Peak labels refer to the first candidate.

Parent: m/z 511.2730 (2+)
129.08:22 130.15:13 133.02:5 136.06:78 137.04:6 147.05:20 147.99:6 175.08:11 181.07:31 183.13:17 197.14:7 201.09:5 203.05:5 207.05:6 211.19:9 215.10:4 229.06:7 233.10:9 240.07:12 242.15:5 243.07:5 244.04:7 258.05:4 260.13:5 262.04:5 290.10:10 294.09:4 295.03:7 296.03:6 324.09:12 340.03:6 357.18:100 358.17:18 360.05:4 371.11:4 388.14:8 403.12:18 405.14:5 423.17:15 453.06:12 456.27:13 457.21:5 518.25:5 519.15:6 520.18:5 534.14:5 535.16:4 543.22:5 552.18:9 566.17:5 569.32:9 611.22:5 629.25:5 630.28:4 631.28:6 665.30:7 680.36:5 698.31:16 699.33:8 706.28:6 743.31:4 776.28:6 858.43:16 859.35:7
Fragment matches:
y1-H2O	129.08
y1	147.05
y2-H2O	242.15
y2-NH3	243.07
y2	260.13
b2	324.09
y3	357.18
y3 13C	358.17
b3	453.06
y4	456.27
y4 13C	457.21
b4	566.17
y5	569.32
b5	665.30
y6-H2O	680.36
y6	698.31
y6 13C	699.33
y7	858.43
y7 13C	859.35
Peptide call: YC[Carbamidomethyl]EIVPIK
Confidence: very strong
Next best: none in contention
PTMs: carbamidomethylation on C2
Chemical formula: C47H76N10O13S
Calculated mass: 1020.5314 Da
Precursor mass error: +0.0 ppm
Explained intensity: 41%
Backbone bonds with an ion: 7 of 7
Neutral mass: 1020.531 Da
Order not shown by the fragments: none

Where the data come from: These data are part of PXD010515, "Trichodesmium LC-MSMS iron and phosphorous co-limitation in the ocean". The sample was prepared from Trichodesmium erythraeum IMS101. Sample conditions: strain: IMS101. The sample was digested using trypsin. Instrument | Orbitrap Fusion. MS2 resolution: low (0.5 m/z tolerance).